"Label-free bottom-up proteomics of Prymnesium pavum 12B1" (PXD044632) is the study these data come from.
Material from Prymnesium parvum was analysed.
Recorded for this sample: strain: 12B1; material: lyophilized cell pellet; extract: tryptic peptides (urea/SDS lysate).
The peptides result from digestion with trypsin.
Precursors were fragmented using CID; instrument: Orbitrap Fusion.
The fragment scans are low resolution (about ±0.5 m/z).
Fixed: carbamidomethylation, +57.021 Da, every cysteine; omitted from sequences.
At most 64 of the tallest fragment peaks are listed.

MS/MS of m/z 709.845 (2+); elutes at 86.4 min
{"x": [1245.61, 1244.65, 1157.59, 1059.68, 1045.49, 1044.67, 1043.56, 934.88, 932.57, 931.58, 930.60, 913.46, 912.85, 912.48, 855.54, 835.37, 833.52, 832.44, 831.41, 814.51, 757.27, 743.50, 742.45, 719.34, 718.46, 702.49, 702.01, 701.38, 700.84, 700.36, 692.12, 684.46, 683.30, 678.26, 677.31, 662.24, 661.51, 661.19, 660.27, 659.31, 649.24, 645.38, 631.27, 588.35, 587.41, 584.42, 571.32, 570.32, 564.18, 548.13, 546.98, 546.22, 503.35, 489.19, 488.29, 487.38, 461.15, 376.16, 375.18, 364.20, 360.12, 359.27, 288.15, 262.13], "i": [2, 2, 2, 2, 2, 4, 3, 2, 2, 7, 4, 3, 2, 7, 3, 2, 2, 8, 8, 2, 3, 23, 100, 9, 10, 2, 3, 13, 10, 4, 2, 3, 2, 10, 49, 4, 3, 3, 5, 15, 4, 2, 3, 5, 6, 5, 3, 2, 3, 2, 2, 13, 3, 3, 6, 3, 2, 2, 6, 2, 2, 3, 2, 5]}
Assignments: 288.15 = y2 +LR | 359.27 = y3 +A | 487.38 = y4 +Q | 742.45 = y7 +PSA | 855.54 = y8 +L | 912.48 = y9 +G | 564.18 = b5 | 677.31 = b6 +L | 1244.65 = b12 | 546.22 = b5-H2O | 659.31 = b6-H2O | 1043.56 = b10-NH3 | 700.84 = precursor-H2O^2+ | 660.27 = b6-H2O 13C | 678.26 = b6 13C | 743.50 = y7 13C | 1245.61 = b12 13C
Candidates:
#1 EDDFGLPSAQALR (prob. 99%)
Modified residues: none; Chemical formula: C61H95N17O22; Theoretical neutral mass: 1417.6838 Da; Intensity explained: 59%; Source protein: RRM domain-containing protein (AB1Y20_020660, A0AB34JY25); Measured neutral mass: 1417.675 Da; Order not shown by the fragments: E1-F4, P7-A9